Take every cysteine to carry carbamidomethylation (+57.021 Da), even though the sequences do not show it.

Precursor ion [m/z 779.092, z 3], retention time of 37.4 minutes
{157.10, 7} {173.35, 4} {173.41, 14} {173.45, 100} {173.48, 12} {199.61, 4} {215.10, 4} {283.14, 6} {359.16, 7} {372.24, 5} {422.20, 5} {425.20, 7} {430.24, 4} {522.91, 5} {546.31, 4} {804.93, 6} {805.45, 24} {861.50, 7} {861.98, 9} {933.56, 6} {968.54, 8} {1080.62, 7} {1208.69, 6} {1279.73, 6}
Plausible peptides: {"GVSGVDVLTDLAQFKPLGIYDK": "90%"}
Modified residues: none
Molecular formula: C107H171N25O33
Matched intensity: 37%
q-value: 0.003
Source protein: Outer membrane protein transport protein, Ompp1/FadL/TodX family (HMPREF0397_0080, D5RA45)
Protein positions: 120-141
Species: Fusobacterium nucleatum
Fragment annotation: 425.20 y3 | 805.45 y7 | 933.56 y8 | 1080.62 y9 | 1208.69 y10 | 1279.73 y11 | 804.93 y14++ | 861.50 y15++ | 968.54 y17++ | 157.10 b2 | 283.14 b4-H2O | 861.98 b17-H2O++

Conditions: The origin of the sample is Fusobacterium nucleatum subsp. nucleatum ATCC 23726. The study maps the RNA landscape of Fusobacterium nucleatum and tests the regulatory sRNA FoxI by proteomics. Total protein or outer membrane fractions were analysed from bacteria carrying an empty vector, a FoxI overexpression plasmid, or a plasmid expressing the mutant FoxI-3C, with a gel region of interest analysed. Sample details: strain: ATCC 23726. Protein cleavage by trypsin. These are HCD spectra acquired on Orbitrap Fusion.